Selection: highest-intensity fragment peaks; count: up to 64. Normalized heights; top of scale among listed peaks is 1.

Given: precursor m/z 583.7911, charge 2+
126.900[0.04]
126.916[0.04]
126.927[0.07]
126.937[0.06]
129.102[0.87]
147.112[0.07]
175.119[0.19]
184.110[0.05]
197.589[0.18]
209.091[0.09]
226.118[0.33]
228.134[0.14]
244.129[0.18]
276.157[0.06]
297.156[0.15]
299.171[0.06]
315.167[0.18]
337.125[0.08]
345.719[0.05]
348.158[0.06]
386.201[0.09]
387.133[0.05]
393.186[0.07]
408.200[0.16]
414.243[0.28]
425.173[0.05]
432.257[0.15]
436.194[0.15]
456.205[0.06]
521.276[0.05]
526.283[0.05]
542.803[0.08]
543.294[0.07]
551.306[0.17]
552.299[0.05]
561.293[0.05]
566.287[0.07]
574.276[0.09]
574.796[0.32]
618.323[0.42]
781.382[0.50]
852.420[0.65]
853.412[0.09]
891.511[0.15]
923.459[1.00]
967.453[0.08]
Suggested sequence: DKAAYGEGVTR
Estimated confidence: confident, 99%
Close rivals: none found
Chemical formula: C49H79N15O18
Error: -4.4 ppm
Explained peaks:
* 923.459 = y9
* 852.420 = y8
* 781.382 = y7
* 618.323 = y6
* 226.118 = b2-H2O
* 574.796 = parent-H2O++
* 414.243 = y4-H2O
* 175.119 = y1
* 315.167 = b3
* 244.129 = b2
* 297.156 = b3-H2O
* 432.257 = y4
* 386.201 = b4
* 543.294 = y5-H2O
* 526.283 = y10++
* 561.293 = y5

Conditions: Enzymatic digestion was performed using trypsin. Fragmentation: HCD.